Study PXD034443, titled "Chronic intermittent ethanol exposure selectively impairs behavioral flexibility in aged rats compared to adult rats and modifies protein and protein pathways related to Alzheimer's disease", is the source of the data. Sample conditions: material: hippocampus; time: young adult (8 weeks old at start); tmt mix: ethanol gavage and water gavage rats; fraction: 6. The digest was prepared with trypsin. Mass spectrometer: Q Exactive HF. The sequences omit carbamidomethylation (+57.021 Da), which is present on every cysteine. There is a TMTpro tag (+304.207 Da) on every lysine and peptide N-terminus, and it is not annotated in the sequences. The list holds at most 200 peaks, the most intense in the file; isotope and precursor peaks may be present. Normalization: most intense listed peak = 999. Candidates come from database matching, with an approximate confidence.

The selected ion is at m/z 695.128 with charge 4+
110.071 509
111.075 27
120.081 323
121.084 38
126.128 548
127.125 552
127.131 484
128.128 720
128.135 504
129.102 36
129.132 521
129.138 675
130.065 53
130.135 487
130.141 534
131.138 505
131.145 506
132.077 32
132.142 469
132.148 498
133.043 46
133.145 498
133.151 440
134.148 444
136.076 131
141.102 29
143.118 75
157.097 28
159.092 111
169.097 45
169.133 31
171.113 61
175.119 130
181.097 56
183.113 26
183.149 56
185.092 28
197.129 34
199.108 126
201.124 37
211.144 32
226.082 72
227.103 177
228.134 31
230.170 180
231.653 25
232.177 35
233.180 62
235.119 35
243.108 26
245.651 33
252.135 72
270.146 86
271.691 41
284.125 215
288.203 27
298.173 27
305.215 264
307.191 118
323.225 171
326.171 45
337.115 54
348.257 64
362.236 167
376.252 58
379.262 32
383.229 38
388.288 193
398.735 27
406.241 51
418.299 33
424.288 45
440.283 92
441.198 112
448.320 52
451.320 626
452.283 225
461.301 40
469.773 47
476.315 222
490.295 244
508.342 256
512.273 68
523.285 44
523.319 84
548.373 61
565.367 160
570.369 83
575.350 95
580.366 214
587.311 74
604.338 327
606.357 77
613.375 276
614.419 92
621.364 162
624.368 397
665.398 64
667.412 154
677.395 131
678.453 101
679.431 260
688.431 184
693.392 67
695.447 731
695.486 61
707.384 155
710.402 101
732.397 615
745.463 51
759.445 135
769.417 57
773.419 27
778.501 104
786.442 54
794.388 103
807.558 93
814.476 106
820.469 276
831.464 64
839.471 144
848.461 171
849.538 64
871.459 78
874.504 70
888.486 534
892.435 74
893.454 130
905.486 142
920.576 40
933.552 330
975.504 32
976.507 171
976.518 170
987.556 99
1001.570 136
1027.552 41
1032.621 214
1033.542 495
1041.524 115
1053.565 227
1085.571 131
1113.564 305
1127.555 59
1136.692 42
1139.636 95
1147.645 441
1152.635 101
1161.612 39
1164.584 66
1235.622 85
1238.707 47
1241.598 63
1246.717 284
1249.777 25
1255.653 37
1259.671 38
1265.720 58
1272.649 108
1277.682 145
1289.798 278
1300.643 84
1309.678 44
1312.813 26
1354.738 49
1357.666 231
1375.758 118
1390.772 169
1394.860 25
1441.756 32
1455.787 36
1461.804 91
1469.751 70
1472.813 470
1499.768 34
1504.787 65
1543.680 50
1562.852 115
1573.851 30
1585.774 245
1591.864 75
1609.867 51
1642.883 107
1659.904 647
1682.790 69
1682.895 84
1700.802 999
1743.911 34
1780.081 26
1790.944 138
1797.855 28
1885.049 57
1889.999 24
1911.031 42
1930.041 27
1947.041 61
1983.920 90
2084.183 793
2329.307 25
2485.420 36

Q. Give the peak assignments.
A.
451.320 → y1
508.342 → y2
759.445 → y4
1001.570 → y6
1277.682 → y8
1390.772 → y9
1461.804 → y10
1562.852 → y11
1659.904 → y12
1790.944 → y13
1947.041 → y15
362.236 → b1
490.295 → b2
604.338 → b3
732.397 → b4
831.464 → b5
888.486 → b6
987.556 → b7
1889.999 → b15
1259.671 → y8-H2O
773.419 → y11-NH3 2+
1642.883 → y12-NH3
587.311 → b3-NH3
871.459 → b6-NH3
252.135 → int. PTA-H2O
270.146 → int. PTA
383.229 → int. PTAL
512.273 → int. PTALE
110.071 → H immonium
120.081 → F immonium
305.215 → cleaved tag
126.128 → reporter
127.125 → reporter
127.131 → reporter
128.128 → reporter
128.135 → reporter
129.132 → reporter
129.138 → reporter
130.135 → reporter
130.141 → reporter
131.138 → reporter
131.145 → reporter
132.142 → reporter
132.148 → reporter
133.145 → reporter
133.151 → reporter
134.148 → reporter
111.075 → H immonium iso1
121.084 → F immonium iso1

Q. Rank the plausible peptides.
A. GQNQVGVMPTALEFLENHGK
Confidence: firm
Not ruled out: none in contention

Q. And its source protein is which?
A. Neuralized-like protein 4 (Neurl4, D4A198), residues 1122 to 1141.

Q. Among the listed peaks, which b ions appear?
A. b1, b2, b3, b4, b5, b6, b7 and b15.

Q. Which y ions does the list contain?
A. y1, y2, y4, y6, y8, y9, y10, y11, y12, y13 and y15.